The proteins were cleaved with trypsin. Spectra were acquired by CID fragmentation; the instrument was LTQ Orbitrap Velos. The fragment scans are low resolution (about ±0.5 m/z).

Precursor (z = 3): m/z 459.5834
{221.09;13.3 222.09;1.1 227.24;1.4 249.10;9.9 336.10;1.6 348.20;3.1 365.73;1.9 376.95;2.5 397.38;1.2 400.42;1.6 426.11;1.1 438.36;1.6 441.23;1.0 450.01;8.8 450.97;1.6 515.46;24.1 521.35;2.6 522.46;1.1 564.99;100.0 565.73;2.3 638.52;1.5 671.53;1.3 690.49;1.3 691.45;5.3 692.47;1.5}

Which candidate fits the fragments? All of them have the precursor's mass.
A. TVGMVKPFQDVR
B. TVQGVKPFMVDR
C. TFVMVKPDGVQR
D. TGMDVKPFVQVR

Choice C, TFVMVKPDGVQR. Series b and y, matched ions: 1 for A, 1 for B, 9 for C and 2 for D.

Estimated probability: 0.99
Annotated peaks: 450.01 = y_8++ | 515.46 = y_9++ | 564.99 = y_10++ | 376.95 = y_10+++ | 249.10 = b_2 | 348.20 = b_3 | 221.09 = a_2